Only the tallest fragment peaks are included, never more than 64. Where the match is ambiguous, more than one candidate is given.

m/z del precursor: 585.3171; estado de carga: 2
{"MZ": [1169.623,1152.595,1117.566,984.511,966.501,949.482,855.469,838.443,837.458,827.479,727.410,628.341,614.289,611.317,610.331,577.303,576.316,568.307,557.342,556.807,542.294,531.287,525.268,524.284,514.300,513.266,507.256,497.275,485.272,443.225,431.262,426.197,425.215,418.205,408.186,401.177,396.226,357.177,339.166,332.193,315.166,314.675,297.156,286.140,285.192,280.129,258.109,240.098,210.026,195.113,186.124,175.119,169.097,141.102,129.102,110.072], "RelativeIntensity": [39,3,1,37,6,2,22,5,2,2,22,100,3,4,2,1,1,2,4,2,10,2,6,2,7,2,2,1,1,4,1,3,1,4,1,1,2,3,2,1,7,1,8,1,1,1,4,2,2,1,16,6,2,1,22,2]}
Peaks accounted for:
- 175.119: y1 +R
- 418.205: y4 +GGE
- 531.287: y5 +I
- 628.341: y6 +P
- 314.675: y6 2+
- 727.410: y7 +V
- 855.469: y8 +Q
- 984.511: y9 +E
- 556.807: y10 2+ +K
- 186.124: b2 +GK
- 315.166: b3 +E
- 443.225: b4 +Q
- 542.294: b5 +V
- 401.177: y4-NH3
- 610.331: y6-H2O
- 611.317: y6-NH3
- 837.458: y8-H2O
- 838.443: y8-NH3
- 966.501: y9-H2O
- 169.097: b2-NH3
- 297.156: b3-H2O
- 425.215: b4-H2O
- 426.197: b4-NH3
- 524.284: b5-H2O
- 525.268: b5-NH3
- 396.226: b8-H2O 2+
- 514.300: a5
- 576.316: prec-H2O 2+
- 1169.623: prec
- 240.098: EQ-H2O internal
- 258.109: EQ internal
- 339.166: EQV-H2O internal
- 357.177: EQV internal
- 485.272: KEQV internal
Top hit: GKEQVPIGGER, 99%
Calculated monoisotopic mass: 1168.6200 Da
Share of listed intensity explained: 85%
Backbone bonds with an ion: 8 of 10
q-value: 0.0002
Protein: Hsp20/alpha crystallin superfamily protein (ACA1_390590, L8GQ10)
Species: Acanthamoeba castellanii
Observed mass: 1168.620 Da

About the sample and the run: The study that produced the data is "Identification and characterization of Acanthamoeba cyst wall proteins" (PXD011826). Species sampled: Acanthamoeba castellanii str. Neff. Sample conditions: strain: Neff; material: purified mature cyst walls. Cleaved with trypsin.